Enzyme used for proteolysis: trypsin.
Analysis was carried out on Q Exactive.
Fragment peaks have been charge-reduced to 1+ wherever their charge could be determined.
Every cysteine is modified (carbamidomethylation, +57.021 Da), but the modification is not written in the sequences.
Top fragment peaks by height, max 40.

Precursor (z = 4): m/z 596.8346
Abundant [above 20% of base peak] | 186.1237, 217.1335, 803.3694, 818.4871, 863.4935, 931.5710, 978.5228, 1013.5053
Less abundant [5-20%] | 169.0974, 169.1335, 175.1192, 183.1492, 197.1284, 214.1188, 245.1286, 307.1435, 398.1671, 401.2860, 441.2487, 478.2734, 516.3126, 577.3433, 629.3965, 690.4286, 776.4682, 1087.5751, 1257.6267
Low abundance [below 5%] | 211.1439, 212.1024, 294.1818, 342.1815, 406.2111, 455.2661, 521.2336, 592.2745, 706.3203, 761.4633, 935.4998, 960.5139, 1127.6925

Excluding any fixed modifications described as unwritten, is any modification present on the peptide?
No reportable modification.

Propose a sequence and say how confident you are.
AIVHGVIAGIPVPFPLPNADVCK (99%)

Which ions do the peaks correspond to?
307.1435 (y2) | 406.2111 (y3) | 521.2336 (y4) | 592.2745 (y5) | 706.3203 (y6) | 803.3694 (y7) | 1013.5053 (y9) | 1257.6267 (y11) | 478.2734 (b5) | 577.3433 (b6) | 690.4286 (b7) | 761.4633 (b8) | 818.4871 (b9) | 931.5710 (b10) | 1127.6925 (b12) | 294.1818 (int(PVP)) | 342.1815 (int(PFP)) | 398.1671 (int(PNAD)) | 441.2487 (int(PVPF)) | 455.2661 (int(PFPL))

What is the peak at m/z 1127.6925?
m/z 1127.6925 is identified as b12, representing the first 12 residues (AIVHGVIAGIPV), charge 1+.